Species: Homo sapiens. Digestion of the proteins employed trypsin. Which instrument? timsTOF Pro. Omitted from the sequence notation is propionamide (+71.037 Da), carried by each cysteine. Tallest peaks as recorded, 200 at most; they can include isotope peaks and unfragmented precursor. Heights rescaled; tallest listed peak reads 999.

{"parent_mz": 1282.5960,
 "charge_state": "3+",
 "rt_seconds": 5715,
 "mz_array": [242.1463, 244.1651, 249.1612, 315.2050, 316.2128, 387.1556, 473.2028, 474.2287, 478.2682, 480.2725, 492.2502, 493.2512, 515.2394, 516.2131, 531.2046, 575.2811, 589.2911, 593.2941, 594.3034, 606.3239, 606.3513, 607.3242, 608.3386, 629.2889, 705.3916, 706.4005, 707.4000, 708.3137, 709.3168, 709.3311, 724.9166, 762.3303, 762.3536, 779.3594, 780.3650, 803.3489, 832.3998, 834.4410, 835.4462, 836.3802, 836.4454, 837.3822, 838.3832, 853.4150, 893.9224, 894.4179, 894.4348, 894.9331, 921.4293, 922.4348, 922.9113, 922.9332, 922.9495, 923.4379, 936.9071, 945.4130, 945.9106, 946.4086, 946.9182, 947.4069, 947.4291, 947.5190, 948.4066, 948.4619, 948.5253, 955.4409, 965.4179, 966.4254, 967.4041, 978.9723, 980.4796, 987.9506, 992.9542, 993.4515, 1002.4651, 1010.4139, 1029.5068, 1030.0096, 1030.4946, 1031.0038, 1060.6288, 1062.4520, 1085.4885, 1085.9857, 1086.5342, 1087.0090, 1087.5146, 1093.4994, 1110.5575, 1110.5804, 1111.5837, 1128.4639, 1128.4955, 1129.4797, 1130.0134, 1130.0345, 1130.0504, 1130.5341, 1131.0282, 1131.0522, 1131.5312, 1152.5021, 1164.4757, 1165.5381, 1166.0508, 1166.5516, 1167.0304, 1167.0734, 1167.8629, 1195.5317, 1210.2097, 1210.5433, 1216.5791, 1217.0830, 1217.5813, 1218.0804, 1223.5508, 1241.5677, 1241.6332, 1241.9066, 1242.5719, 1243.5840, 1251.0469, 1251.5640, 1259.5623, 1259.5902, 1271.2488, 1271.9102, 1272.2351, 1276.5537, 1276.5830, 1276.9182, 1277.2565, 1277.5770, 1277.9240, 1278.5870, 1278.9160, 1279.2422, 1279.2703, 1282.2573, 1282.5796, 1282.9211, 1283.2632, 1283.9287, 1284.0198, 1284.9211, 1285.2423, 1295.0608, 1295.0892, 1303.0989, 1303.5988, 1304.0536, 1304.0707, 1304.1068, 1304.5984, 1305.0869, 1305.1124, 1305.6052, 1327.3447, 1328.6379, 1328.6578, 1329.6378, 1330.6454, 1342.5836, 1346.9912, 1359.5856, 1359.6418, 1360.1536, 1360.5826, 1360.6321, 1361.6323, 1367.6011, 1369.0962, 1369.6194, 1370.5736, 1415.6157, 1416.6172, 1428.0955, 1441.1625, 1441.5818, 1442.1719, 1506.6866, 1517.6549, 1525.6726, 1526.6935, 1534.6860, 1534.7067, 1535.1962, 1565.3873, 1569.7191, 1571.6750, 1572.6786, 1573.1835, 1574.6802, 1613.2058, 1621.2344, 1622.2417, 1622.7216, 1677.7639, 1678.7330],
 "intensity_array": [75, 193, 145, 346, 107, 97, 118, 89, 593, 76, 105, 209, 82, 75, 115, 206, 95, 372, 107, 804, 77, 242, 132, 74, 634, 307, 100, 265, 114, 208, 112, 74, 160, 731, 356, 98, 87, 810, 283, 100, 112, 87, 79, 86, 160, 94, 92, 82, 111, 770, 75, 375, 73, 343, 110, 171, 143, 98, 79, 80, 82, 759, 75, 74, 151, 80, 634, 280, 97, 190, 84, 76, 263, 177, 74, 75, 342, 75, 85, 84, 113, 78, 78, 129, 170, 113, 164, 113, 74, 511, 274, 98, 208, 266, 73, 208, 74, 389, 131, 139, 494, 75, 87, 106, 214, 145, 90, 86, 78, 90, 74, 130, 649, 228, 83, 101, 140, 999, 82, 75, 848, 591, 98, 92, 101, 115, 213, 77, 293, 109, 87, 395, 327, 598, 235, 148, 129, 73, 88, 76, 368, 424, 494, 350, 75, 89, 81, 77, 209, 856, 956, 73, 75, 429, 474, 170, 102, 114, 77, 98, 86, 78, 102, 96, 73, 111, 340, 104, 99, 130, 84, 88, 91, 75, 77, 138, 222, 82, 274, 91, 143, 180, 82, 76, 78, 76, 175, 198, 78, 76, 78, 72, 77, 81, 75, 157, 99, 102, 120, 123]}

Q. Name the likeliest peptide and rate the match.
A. SIQYTDAGEYICTASNTIGQDSQSMYLEVQYAPK, 0.99

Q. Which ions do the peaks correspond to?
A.
- 244.1651: y2
- 315.2050: y3
- 478.2682: y4
- 606.3239: y5
- 705.3916: y6
- 834.4410: y7
- 947.5190: y8
- 1110.5804: y9
- 1241.6332: y10
- 1328.6578: y11
- 893.9224: y15^2+
- 922.4348: y16^2+
- 978.9723: y17^2+
- 1029.5068: y18^2+
- 1086.5342: y19^2+
- 1130.0345: y20^2+
- 1165.5381: y21^2+
- 1303.0989: y23^2+
- 1359.6418: y24^2+
- 1441.1625: y25^2+
- 1569.7191: y28^2+
- 1677.7639: y30^2+
- 492.2502: b4
- 593.2941: b5
- 708.3137: b6
- 779.3594: b7
- 836.3802: b8
- 965.4179: b9
- 1128.4955: b10
- 1241.5677: b11
- 1415.6157: b12
- 589.2911: y5-NH3
- 1526.6935: y13-NH3
- 1525.6726: y27-NH3^2+
- 474.2287: b4-H2O
- 575.2811: b5-H2O
- 762.3303: b7-NH3
- 1223.5508: b11-H2O
- 1276.5830: prec-H2O^3+
- 1276.9182: prec-NH3^3+
- 607.3242: y5 13C
- 706.4005: y6 13C
- 707.4000: y6 13C2
- 709.3168: b6 13C
- 780.3650: b7 13C
- 835.4462: y7 13C
- 836.4454: y7 13C2
- 837.3822: b8 13C
- 838.3832: b8 13C2
- 894.4179: y15^2+ 13C
- 922.9332: y16^2+ 13C
- 923.4379: y16^2+ 13C2
- 948.5253: y8 13C
- 966.4254: b9 13C
- 1030.0096: y18^2+ 13C
- 1111.5837: y9 13C
- 1130.5341: y20^2+ 13C
- 1131.0282: y20^2+ 13C2
- 1242.5719: b11 13C
- 1243.5840: b11 13C2
- 1277.2565: prec-NH3^3+ 13C
- 1303.5988: y23^2+ 13C
- 1304.1068: y23^2+ 13C2
- 1304.5984: y23^2+ 13C3
- 1360.1536: y24^2+ 13C
- 1416.6172: b12 13C

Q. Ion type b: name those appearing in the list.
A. b4, b5, b6, b7, b8, b9, b10, b11 and b12.

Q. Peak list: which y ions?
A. y2, y3, y4, y5, y6, y7, y8, y9, y10, y11, y15, y16, y17, y18, y19, y20, y21, y23, y24, y25, y28 and y30.

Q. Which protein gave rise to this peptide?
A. Neural cell adhesion molecule 1 (NCAM1, P13591), residues 384 to 417.

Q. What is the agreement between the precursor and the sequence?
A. The calculated m/z comes out at 1282.5889, for an error of +5.6 ppm.